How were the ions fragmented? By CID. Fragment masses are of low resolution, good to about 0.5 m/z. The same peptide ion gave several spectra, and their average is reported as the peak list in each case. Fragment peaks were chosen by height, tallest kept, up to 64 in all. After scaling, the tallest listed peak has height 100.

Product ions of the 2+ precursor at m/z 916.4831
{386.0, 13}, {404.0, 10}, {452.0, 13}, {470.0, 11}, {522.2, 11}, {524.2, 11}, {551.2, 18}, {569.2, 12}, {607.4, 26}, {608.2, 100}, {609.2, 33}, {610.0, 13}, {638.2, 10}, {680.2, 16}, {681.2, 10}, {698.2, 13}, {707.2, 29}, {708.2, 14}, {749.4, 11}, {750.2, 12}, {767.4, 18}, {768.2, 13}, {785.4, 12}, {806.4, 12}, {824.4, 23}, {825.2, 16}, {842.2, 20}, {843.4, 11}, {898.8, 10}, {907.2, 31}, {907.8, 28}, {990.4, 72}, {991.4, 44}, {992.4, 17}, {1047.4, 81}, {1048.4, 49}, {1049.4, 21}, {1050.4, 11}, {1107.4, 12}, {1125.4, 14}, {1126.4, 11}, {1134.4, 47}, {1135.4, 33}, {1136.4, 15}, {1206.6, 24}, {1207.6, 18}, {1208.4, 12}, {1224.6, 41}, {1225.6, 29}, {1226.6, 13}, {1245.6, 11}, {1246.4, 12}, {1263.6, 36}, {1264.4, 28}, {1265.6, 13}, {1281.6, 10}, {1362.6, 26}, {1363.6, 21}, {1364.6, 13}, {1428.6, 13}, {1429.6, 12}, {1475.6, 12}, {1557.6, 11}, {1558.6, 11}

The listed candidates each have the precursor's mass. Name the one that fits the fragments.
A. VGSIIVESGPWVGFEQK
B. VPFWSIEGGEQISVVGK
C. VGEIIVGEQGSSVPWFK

A, i.e. VGSIIVESGPWVGFEQK.

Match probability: 99%
Explained peaks:
404.0,y_3
524.2,y_9++
551.2,y_4
569.2,b_6
608.2,y_5
609.2,y_5 iso1
698.2,b_7
707.2,y_6
708.2,y_6 iso1
767.4,b_8-H2O
785.4,b_8
824.4,b_9-H2O
907.2,precursor-H2O++
990.4,y_8
991.4,y_8 iso1
1047.4,y_9
1048.4,y_9 iso1
1107.4,b_11-H2O
1125.4,b_11
1126.4,b_11 iso1
1134.4,y_10
1135.4,y_10 iso1
1206.6,b_12-H2O
1207.6,b_12-H2O iso1
1224.6,b_12
1225.6,b_12 iso1
1263.6,y_11
1264.4,y_11 iso1
1281.6,b_13
1362.6,y_12
1363.6,y_12 iso1
1428.6,b_14
1429.6,b_14 iso1
1475.6,y_13
1557.6,b_15
1558.6,b_15 iso1